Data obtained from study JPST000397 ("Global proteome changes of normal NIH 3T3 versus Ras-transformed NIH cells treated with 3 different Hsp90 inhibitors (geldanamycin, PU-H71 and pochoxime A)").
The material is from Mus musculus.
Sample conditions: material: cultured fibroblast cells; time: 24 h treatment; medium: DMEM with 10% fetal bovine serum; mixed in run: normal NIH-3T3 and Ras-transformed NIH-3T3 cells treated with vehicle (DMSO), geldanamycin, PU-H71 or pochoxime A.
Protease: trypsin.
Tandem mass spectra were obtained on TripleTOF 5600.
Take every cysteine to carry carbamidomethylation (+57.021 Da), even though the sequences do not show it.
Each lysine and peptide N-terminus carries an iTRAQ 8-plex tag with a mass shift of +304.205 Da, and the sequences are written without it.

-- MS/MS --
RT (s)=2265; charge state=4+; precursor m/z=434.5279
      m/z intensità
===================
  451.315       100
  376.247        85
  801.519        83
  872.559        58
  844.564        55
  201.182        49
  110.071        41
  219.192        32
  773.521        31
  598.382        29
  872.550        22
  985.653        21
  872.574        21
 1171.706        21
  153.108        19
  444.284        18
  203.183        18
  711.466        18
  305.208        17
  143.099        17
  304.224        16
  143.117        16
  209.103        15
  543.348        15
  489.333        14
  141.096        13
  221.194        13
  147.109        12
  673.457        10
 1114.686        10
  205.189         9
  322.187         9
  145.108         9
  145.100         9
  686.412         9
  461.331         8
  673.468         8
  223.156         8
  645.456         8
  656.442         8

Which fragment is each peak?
[(451.315, "y1 +K"), (673.468, "b3 +RVL"), (801.519, "b4 +Q"), (872.559, "b5 +A"), (985.653, "b6 +L"), (1114.686, "b7 +E"), (1171.706, "b8 +G"), (543.348, "b2-NH3"), (656.442, "b3-NH3"), (844.564, "a5")]

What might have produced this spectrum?
RVLQALEGLK - confident

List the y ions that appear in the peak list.
y1.

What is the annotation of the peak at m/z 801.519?
Peak m/z 801.519 -> b4: the first 4 residues (RVLQ), charge 1+.

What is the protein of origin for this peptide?
Small ribosomal subunit protein eS19 (Rps19, Q9CZX8), residues 102 to 111.